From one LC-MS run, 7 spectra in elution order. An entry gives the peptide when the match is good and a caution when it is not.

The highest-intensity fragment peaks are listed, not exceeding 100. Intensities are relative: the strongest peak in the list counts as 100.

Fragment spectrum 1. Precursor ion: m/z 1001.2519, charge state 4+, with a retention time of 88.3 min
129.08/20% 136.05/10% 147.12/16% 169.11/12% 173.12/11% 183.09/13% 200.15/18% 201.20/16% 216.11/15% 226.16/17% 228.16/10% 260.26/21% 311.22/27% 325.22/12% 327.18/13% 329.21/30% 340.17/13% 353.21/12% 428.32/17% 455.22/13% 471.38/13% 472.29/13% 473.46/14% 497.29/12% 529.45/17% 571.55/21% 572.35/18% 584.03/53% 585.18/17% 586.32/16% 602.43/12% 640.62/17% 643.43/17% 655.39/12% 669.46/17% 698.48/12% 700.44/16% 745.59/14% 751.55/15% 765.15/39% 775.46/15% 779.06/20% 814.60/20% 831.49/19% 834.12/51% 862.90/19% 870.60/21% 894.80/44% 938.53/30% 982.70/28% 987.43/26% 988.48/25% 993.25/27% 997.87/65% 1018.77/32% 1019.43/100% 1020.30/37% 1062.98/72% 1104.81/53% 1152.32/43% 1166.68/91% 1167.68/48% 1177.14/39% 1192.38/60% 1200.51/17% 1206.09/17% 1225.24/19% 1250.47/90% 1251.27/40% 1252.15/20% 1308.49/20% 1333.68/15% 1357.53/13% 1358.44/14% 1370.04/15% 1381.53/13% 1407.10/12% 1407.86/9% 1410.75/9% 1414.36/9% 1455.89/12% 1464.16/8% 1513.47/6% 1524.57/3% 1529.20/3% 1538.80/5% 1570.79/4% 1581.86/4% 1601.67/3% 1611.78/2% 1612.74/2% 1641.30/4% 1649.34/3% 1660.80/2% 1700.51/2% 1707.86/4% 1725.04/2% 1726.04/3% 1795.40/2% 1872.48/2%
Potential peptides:
1) LSQVSDSVSGQTVVDPKGYLTDLNSMIPTHGGDINDIK via the M+1 peak 90%
Elemental formula: C171H278N46O62S; Share of listed intensity explained: 37%; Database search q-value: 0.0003; Taxon: Homo sapiens
Marked peaks: 1166.68 y11 | 1250.47 y23^2 | 1062.98 y30^3 | 584.03 y11^2 | 834.12 y23^3 | 1167.68 y11 isotope | 938.53 y26^3 | 329.21 b3 | 311.22 b3-H2O | 260.26 y2 | 129.08 y1-H2O | 1225.24 y35^3 | 862.90 y16^2 | 831.49 y8 | 428.32 b4 | 640.62 y12^2 | 700.44 y6-NH3 or b7-NH3 | 147.12 y1 | 472.29 y4-NH3 | 183.09 b2-H2O | 1357.53 y25^2 | 1407.10 y26^2 | 602.43 y5 | 497.29 b5-H2O | 173.12 a2 | 136.05 immonium Y | 1410.75 y13 | 1707.86 y16-NH3 | 1581.86 b16-H2O | 1611.78 y15 | 1612.74 y15 isotope | 1700.51 b33^2 | 1725.04 y16

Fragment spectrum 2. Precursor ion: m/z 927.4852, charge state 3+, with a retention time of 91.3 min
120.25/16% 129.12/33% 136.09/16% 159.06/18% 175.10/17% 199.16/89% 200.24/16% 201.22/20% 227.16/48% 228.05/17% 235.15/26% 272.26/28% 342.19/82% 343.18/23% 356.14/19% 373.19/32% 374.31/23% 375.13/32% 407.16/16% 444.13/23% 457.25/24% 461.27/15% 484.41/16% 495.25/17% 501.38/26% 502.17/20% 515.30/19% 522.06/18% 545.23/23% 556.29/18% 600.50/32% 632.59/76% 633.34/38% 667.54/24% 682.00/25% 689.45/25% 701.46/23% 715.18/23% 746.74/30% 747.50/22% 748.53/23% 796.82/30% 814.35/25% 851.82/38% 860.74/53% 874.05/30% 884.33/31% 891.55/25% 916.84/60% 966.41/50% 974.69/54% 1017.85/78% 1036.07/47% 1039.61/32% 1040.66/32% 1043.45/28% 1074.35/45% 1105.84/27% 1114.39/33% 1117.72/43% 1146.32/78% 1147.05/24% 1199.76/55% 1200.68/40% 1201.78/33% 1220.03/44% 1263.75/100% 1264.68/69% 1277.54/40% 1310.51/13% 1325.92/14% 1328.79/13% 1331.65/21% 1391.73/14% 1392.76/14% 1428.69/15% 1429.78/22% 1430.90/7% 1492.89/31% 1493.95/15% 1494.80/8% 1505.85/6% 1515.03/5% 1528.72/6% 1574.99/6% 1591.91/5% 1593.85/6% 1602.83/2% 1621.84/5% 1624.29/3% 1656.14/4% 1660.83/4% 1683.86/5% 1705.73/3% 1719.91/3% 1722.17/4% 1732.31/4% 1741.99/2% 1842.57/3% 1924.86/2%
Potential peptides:
1) LLDFGSLSN[Deamidated]LQVTQPTVGM[Oxidation]NFKTPR 60%
2) LLDFGSLSNLQVTQ[Deamidated]PTVGM[Oxidation]NFKTPR 10%
3) LLDFGSLSNLQVTQPTVGM[Oxidation]NFKTPR via the M+1 peak 10%
4) LLDFGSLSNLQ[Deamidated]VTQPTVGM[Oxidation]NFKTPR 5%
Taxon: Homo sapiens
Marked peaks (best match): 1263.75 y11 | 199.16 a2 | 342.19 b3 | 1017.85 y18^2 | 1146.32 y21^2 | 632.59 y11^2 | 1264.68 y11 isotope | 916.84 y16^2 | 974.69 y17^2 | 860.74 y15^2 | 966.41 y8 | 227.16 b2 | 1074.35 y19^2 | 1220.03 y22^2 | 1277.54 y23^2 | 373.19 y3 | 1492.89 y13 | 796.82 y14^2 | 746.74 y13^2 | 272.26 y2 | 1043.45 b10-H2O | 501.38 y4 | 356.14 y3-NH3 | 175.10 y1 | 120.25 immonium F | 461.27 a4 | 1493.95 y13 isotope | 1391.73 y12 | 1392.76 y12 isotope | 1591.91 y14 | 1719.91 y15

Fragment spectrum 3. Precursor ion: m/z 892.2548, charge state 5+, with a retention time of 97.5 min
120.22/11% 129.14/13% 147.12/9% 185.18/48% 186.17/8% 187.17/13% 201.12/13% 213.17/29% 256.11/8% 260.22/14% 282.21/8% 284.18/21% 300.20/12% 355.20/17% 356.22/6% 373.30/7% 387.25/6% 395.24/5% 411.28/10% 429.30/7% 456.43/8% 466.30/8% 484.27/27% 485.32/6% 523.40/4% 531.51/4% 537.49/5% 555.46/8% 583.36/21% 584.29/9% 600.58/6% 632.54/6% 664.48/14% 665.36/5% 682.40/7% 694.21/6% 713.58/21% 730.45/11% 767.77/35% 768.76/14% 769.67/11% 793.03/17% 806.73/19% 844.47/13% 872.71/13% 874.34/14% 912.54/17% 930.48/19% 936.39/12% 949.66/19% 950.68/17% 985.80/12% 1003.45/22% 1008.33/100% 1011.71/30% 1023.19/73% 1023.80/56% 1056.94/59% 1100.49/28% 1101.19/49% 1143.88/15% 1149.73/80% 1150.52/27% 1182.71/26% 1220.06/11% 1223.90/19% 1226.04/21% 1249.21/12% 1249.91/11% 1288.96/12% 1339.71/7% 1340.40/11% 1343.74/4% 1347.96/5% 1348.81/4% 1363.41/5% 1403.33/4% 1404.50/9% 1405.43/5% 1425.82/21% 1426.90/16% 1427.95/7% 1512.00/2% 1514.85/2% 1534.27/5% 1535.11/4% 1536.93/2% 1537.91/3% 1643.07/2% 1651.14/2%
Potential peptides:
1) VISEPGEAEVFMTPEDFVRSITPNEKQPEHLGLDQYIIK via the M+1 peak 95%
Elemental formula: C200H311N49O64S; Share of listed intensity explained: 45%; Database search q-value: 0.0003; Taxon: Homo sapiens
Marked peaks: 1149.73 y29^3 | 1023.19 y26^3 | 1056.94 y27^3 | 185.18 a2 | 1011.71 b10 or y17^2 | 213.17 b2 | 1100.49 y28^3 | 1182.71 y10-NH3 or y30^3 | 713.58 y12^2 | 1425.82 y12 | 583.36 b6 | 949.66 y8 | 912.54 b9 | 1426.90 y12 isotope | 260.22 y2 | 664.48 y5 | 187.17 y3^2 | 129.14 y1-H2O | 300.20 b3 | 1249.21 y32^3 | 120.22 immonium F | 411.28 b4-H2O | 584.29 b6 isotope | 147.12 y1 | 282.21 b3-H2O | 429.30 b4 | 373.30 y3 | 600.58 y10^2 | 665.36 y5 isotope | 1363.41 y23^2 | 1343.74 y35^3 | 1536.93 y13-NH3

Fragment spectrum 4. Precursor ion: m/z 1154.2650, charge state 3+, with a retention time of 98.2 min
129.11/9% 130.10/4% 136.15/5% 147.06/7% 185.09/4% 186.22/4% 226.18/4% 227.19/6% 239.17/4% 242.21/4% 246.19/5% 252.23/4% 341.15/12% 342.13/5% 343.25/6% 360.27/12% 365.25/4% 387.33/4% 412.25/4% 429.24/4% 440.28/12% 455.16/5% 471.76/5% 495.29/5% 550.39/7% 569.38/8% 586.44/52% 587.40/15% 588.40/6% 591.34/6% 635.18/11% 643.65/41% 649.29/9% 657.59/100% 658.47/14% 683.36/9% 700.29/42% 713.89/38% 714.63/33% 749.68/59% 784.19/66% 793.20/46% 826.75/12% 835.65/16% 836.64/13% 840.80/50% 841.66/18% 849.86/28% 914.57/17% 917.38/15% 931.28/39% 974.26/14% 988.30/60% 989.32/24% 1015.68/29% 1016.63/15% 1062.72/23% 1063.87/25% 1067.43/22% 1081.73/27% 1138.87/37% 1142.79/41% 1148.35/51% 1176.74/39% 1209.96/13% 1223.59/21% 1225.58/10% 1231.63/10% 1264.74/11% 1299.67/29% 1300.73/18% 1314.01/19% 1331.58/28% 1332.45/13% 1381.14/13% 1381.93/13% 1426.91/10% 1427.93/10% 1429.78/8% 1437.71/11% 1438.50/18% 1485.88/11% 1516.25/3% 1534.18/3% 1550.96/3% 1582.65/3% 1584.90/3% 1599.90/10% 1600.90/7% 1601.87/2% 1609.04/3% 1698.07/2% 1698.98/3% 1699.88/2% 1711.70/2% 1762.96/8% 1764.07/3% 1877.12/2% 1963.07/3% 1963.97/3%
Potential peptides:
1) VRFFTGQLLNHIASLYN[Deamidated]WNGITDVNPENVK 70%
2) VRFFTGQLLNHIASLYNWN[Deamidated]GITDVNPENVK 15%
3) something unlisted 15%
Taxon: Homo sapiens
Marked peaks (best match): 657.59 b11^2 | 988.30 b17^2 | 749.68 b13^2 | 586.44 y5 | 1148.35 prec-H2O^3 | 840.80 b15-H2O^2 | 793.20 b14^2 | 700.29 y6 | 1142.79 y20^2 | 1176.74 b10 | 931.28 b16^2 | 713.89 b12^2 | 1138.87 b19^2 | 1299.67 y12 | 1015.68 y9 | 1331.58 b23^2 | 849.86 b15^2 | 1081.73 b18^2 | 1062.72 b9 | 1223.59 b21^2 | 1300.73 y12 isotope | 1438.50 b25^2 | 914.57 y8 | 1016.63 y9 isotope | 587.40 y5 isotope | 1381.14 b24^2 | 360.27 y3 | 1485.88 y13 | 1427.93 b12 isotope | 1426.91 b12 | 683.36 y6-NH3 | 569.38 y5-NH3 | 147.06 y1 | 550.39 b4 | 343.25 y3-NH3 | 246.19 y2 | 136.15 immonium Y | 239.17 b2-NH3 | 1584.90 b14 | 1877.12 y16 | 1698.07 b15

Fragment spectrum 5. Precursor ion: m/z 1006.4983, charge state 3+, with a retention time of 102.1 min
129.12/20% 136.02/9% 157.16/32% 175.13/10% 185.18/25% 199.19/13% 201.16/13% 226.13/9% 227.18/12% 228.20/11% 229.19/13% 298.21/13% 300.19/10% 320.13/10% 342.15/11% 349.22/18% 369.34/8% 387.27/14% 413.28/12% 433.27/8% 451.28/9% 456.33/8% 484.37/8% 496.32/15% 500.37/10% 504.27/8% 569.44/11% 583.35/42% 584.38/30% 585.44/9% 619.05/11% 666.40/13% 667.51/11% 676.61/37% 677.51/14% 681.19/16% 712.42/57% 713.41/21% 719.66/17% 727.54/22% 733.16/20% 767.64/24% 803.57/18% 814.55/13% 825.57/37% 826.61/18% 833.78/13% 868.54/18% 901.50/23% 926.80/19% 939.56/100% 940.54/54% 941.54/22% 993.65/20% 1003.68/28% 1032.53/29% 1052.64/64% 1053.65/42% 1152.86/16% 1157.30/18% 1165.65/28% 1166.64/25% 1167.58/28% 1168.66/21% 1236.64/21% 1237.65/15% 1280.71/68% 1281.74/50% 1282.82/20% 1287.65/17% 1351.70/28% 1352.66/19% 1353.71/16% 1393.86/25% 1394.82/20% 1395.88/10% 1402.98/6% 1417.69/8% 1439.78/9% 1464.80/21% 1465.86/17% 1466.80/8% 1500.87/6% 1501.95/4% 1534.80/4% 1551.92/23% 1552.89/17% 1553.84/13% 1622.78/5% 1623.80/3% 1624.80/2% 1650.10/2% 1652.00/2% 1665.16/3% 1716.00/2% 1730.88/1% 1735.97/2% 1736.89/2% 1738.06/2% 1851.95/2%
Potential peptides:
1) AILDASRSSMGM[Oxidation]DISAIDLINIESFSSR via the M+2 peak 80%
2) AILDASRSSM[Oxidation]GMDISAIDLINIESFSSR via the M+2 peak 10%
3) AILDASRSSMGM[Oxidation]DISAIDLIN[Deamidated]IESFSSR via the M+1 peak 10%
Taxon: Homo sapiens
Marked peaks (best match): 939.56 y8 | 1280.71 y11 | 1052.64 y9 | 712.42 y6 | 940.54 y8 isotope | 1281.74 y11 isotope | 583.35 y5 | 1053.65 y9 isotope | 676.61 b13^2 | 825.57 y7 | 157.16 y1-H2O or a2 | 1032.53 b10 | 1165.65 y10 | 1351.70 b13 | 1166.64 y10 isotope | 1393.86 y12 | 185.18 b2 | 767.64 b15-H2O^2 or y14-H2O^2 | 901.50 b9 | 1551.92 y14 | 727.54 b7 | 1464.80 b14 or y13 | 713.41 y6 isotope | 1236.64 b12 | 733.16 b14^2 or y13^2 | 1394.82 y12 isotope | 1352.66 b13 isotope | 349.22 y3 | 826.61 y7 isotope | 868.54 b17^2 or y24^3 | 1552.89 y14 isotope | 1152.86 b22^2 | 1237.65 b12 isotope | 496.32 y4 | 298.21 b3 | 814.55 b8 | 413.28 b4 or y7^2 | 619.05 b12^2 | 175.13 y1 | 451.28 b9^2 | 456.33 a5 | 484.37 b5 | 1622.78 b16 | 1623.80 b16 isotope | 1665.16 y15 | 1736.89 b17 isotope | 1735.97 b17

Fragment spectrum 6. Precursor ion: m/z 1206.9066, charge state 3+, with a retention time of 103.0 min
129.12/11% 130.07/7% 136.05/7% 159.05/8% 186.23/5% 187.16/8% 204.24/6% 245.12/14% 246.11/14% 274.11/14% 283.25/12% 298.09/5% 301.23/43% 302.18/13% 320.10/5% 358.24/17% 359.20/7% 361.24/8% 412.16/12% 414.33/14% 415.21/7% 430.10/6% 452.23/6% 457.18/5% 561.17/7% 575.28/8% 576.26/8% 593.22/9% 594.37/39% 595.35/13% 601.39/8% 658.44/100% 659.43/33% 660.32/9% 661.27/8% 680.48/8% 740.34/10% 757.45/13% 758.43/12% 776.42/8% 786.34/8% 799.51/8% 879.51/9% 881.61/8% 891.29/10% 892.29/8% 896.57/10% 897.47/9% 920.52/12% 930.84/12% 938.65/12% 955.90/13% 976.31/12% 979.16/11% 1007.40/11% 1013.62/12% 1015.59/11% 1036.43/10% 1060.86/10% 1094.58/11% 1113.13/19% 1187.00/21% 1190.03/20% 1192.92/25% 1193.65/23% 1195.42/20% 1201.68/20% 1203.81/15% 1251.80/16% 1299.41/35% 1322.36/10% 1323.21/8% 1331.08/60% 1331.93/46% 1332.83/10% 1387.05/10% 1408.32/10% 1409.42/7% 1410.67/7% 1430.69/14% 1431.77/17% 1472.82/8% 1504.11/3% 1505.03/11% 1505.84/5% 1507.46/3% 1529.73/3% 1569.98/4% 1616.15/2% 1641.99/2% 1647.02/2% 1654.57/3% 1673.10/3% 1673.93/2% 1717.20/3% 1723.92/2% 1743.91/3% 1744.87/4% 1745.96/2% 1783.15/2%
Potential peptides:
1) SWSSYFSLPNPFRSSPLGQNDNSEYVPM[Oxidation]LPGK via the M+1 peak 95%
Elemental formula: C163H237N41O51S; Share of listed intensity explained: 34%; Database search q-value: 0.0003; Taxon: Homo sapiens
Marked peaks: 658.44 y6 | 1331.08 y24^2 | 301.23 y3 | 659.43 y6 isotope | 274.11 b2 | 246.11 a2 | 414.33 y4 | 1430.69 y26^2 | 757.45 y7 | 283.25 y3-H2O | 920.52 y8 | 129.12 y1-H2O | 1387.05 y25^2 | 740.34 b6-H2O or y13^2 | 593.22 b5-H2O | 361.24 b3 | 159.05 immonium W | 187.16 y2-NH3 | 136.05 immonium Y | 204.24 y2 | 186.23 y2-H2O | 1569.98 b13 | 1744.87 b15 isotope | 1743.91 b15 | 1673.10 y30^2

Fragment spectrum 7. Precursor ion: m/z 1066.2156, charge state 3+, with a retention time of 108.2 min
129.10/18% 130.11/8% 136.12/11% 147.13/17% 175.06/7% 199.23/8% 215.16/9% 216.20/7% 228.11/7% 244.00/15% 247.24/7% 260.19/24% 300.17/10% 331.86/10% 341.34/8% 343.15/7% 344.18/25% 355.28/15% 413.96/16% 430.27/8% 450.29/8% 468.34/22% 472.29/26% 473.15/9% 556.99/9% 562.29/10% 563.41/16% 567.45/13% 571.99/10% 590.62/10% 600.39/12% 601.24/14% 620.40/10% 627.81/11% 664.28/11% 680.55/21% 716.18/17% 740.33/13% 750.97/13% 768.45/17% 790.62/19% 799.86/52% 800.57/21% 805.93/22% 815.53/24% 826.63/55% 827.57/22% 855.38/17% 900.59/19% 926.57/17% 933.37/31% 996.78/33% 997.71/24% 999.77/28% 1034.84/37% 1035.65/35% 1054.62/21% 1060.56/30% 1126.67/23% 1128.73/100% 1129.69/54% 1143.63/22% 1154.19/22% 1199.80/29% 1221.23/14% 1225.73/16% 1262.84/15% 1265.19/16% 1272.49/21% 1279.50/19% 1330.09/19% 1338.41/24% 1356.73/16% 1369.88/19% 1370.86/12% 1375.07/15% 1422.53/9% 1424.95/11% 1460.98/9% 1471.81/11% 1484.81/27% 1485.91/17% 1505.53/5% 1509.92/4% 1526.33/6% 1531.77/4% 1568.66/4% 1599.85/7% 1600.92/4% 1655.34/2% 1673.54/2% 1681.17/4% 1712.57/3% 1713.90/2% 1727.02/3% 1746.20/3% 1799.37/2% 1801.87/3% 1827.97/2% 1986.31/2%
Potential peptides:
1) TTFPRPVTVEPMDQLDDEEGLPEKLVIK 99%
Elemental formula: C142H230N34O47S; Precursor error: -3.9 ppm; Share of listed intensity explained: 46%; Taxon: Homo sapiens
Marked peaks: 1128.73 b10 | 826.63 y7 | 799.86 y14^2 | 1034.84 y18^2 | 996.78 y9 | 1060.56 prec-H2O^3 | 1199.80 y21^2 | 999.77 b9 | 1484.81 y13 | 472.29 y4 | 997.71 y9 isotope | 260.19 y2 | 827.57 y7 isotope | 800.57 b14^2 | 790.62 y14-H2O^2 | 1369.88 y12 | 900.59 b8 | 129.10 y1-H2O | 1485.91 y13 isotope | 147.13 y1 | 563.41 y10^2 | 1225.73 b11 | 413.96 y7^2 | 1356.73 b12 | 600.39 y5 | 1370.86 y12 isotope | 1471.81 b13 | 473.15 y4 isotope | 341.34 y3-H2O | 1599.85 b14 | 175.06 a2 | 1600.92 b14 isotope | 1827.97 b16

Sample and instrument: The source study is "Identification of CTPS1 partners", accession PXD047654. The sample was sourced from Homo sapiens. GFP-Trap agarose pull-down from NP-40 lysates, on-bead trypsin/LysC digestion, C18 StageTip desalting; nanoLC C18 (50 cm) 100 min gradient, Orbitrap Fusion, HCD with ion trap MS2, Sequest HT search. Recorded for this sample: strain: HEK293T; material: cells; extract: GFP-Trap immunoprecipitate, on-bead tryptic digest. Digestion: trypsin. Acquisition details: instrument Orbitrap Fusion, fragmentation HCD. Fragment tolerance: 0.5 m/z.